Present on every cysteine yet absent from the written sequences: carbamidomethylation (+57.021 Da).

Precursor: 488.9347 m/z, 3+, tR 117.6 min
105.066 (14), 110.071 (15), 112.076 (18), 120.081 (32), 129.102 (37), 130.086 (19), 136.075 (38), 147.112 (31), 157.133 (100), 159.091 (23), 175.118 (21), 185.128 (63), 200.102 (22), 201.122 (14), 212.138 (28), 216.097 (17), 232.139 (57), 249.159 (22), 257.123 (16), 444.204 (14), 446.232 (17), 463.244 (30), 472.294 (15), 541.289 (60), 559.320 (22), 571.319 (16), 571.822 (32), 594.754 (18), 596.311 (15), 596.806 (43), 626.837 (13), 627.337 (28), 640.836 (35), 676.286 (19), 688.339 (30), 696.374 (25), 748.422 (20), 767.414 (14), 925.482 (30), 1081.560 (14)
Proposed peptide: ALAQGVSAAHIVDGR
Reliability: 99%
Calculated mass: 1463.7845 Da; Precursor mass error: -1.5 ppm; Intensity explained: 57%; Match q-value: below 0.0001; Neutral mass: 1463.782 Da; Stretches of unproven order: A1-L2, A3-Q4, G5-V6, V12-D13
Fragment assignments: 110.071: imm. H, 157.133: a2, 175.118: y1, 185.128: b2, 200.102: int AQ, 232.139: y2, 257.123: int AQG, 446.232: y4, 463.244: y9^2, 541.289: y11^2, 559.320: y5, 596.311: y12-18^2, 596.806: y12-17^2, 627.337: b7, 640.836: y13^2, 696.374: y6, 767.414: y7, 925.482: y9, 1081.560: y11

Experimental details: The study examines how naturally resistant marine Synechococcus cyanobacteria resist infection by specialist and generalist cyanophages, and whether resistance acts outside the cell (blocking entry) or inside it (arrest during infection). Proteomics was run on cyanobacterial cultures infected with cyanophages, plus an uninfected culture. The sample: organism: Synechococcus; treatment: cyanophage infection. Protease used: trypsin. Tandem mass spectra were obtained on Q Exactive by means of HCD fragmentation.